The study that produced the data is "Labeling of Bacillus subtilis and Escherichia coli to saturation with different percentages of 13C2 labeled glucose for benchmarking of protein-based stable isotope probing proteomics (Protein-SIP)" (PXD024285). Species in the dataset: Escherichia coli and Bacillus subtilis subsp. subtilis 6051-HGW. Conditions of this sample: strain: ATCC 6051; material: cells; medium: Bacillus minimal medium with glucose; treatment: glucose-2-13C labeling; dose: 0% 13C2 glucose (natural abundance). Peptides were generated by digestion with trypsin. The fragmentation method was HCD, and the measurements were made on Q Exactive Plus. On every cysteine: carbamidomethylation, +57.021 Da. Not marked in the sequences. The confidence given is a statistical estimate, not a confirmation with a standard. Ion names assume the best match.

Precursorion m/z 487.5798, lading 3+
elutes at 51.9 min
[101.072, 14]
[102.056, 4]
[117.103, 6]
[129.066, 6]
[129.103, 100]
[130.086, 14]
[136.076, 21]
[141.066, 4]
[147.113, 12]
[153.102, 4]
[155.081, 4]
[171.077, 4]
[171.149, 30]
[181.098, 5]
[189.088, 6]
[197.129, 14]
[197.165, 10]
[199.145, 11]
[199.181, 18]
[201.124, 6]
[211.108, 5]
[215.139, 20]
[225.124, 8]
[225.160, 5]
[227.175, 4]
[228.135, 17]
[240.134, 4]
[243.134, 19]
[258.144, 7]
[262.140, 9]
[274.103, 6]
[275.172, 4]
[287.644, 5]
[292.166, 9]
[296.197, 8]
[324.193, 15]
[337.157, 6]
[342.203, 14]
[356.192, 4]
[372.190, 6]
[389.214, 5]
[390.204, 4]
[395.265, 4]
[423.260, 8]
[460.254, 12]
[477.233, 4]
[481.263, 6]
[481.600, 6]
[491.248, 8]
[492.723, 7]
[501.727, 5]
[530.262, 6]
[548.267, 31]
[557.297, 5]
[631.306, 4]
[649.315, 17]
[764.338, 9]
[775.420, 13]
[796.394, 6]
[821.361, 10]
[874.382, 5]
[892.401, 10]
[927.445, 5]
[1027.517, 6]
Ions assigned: 129.103 (y1-H2O), 548.267 (y5), 215.139 (a2), 243.134 (b2), 649.315 (y6), 324.193 (b3-H2O), 342.203 (b3), 101.072 (Imm-Q), 130.086 (y1-NH3), 147.113 (y1), 892.401 (y9), 821.361 (y8), 262.140 (y2), 764.338 (y7), 225.124 (b2-H2O), 423.260 (b4-H2O), 491.248 (y4), 530.262 (y5-H2O), 372.190 (y3-H2O), 274.103 (internal GN(+0.98)T), 874.382 (y9-H2O), 501.727 (y10-H2O++), 390.204 (y3), 631.306 (y6-H2O), 102.056 (a1), 356.192 (internal VQAG)
Best match: ELVVQAGN(+0.98)TGTQDK
Reliability: 0.99
Modifications: deamidation on N8
Precursor mass error: +1.4 ppm
Matched intensity: 55%
Bonds covered: 11 of 13
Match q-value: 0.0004
Order taken from the database: E1-L2, V4-Q5